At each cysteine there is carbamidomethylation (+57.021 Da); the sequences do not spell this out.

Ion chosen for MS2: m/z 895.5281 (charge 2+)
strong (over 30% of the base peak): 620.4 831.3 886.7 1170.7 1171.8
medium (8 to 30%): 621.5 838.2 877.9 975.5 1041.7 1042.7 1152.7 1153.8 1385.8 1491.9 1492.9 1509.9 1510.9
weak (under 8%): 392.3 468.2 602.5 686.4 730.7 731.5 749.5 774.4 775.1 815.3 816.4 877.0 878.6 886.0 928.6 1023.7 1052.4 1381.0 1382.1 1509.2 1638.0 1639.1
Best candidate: EIR(+6)PALELLEPIEQK(+6) (99%)
Precursor mass error: +1.6 ppm
Share of listed intensity explained: 87%
Protein's organism: Mus musculus
Neutral mass: 1789.042 Da
Residues whose order the peaks leave open: P4-L6, P11-I12
Marked peaks: 392.3 y3-H2O | 602.5 y5-H2O | 620.4 y5 | 621.5 y5 isotope | 686.4 b6 | 731.5 y6-H2O | 749.5 y6 | 774.4 y13++ | 831.3 y14++ | 886.7 parent-H2O++ | 928.6 b8 | 975.5 y8 | 1023.7 b9-H2O | 1041.7 b9 | 1042.7 b9 isotope | 1152.7 b10-H2O | 1153.8 b10-H2O isotope | 1170.7 b10 | 1171.8 b10 isotope | 1381.0 b12 | 1382.1 b12 isotope | 1385.8 y12 | 1491.9 b13-H2O | 1492.9 b13-NH3 | 1509.9 b13 | 1510.9 b13 isotope | 1638.0 b14 | 1639.1 b14 isotope

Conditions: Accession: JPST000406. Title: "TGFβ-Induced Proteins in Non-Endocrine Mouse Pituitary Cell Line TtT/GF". The analysed material came from Mus musculus. TtT/GF cells SILAC-labelled (light Arg/Lys vs 13C6 Arg/Lys); vehicle (light) mixed with TGFβ or SB431542 (heavy) samples; proteins fractionated into about 24 fractions; LC-MS/MS on LTQ Orbitrap. The digestion used trypsin. Instrument for these spectra: LTQ Orbitrap. Low-resolution MS/MS; allow 0.5 m/z on fragment masses.